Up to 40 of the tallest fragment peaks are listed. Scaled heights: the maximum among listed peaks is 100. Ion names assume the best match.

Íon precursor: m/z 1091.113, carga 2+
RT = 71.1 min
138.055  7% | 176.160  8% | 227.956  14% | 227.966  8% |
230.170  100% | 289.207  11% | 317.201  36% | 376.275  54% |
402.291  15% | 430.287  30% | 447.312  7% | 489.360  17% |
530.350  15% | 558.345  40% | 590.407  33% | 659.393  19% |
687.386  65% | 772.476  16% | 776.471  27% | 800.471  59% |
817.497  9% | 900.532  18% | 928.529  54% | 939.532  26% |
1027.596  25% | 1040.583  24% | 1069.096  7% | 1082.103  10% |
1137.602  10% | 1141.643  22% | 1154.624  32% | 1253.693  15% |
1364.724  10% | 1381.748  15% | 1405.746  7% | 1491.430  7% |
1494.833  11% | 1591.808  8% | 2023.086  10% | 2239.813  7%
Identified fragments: {"376.275": "y1", "489.360": "y2", "590.407": "y3", "776.471": "y5", "939.532": "y6", "1040.583": "y7", "1154.624": "y8", "1253.693": "y9", "1381.748": "y10", "1494.833": "y11", "317.201": "b1", "430.287": "b2", "558.345": "b3", "687.386": "b4", "800.471": "b5", "928.529": "b6", "1027.596": "b7", "1141.643": "b8", "1405.746": "b10", "1591.808": "b12", "1137.602": "y8-NH3", "1364.724": "y10-NH3", "289.207": "a1", "402.291": "a2", "530.350": "a3", "659.393": "a4", "772.476": "a5", "900.532": "a6", "1082.103": "precursor-H2O 2+", "230.170": "tag ion"}
Interpretation: (+229.16)-SLQELQVNTYGETLK(+229.16)
ID confidence: secure, 99%
Next best: none
Modifications: a TMT 6/10/11-plex tag on the N-terminus and a TMT 6/10/11-plex tag on K15 | Molecular formula: C91[13C]8H163N21[15N]2O31 | Calculated mass: 2180.2094 Da | Intensity explained: 91% | From protein: Karst, isoform E (kst, A8JNJ6) | Location: 593-607 | Protein's organism: Drosophila melanogaster | Stretches of unproven order: G11-E12

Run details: The sample comes from Drosophila melanogaster. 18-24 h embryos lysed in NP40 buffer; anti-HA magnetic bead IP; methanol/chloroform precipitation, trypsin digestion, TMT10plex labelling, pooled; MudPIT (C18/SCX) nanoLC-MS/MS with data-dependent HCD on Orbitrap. Experimental condition: material: embryos; time: 18-24 h after egg laying; extract: anti-HA immunoprecipitation; mixed conditions: BRWD3-HA IP and Oregon-R control IP, 3 replicates each. The digest was prepared with trypsin. Precursors were fragmented using HCD; instrument: Orbitrap Fusion.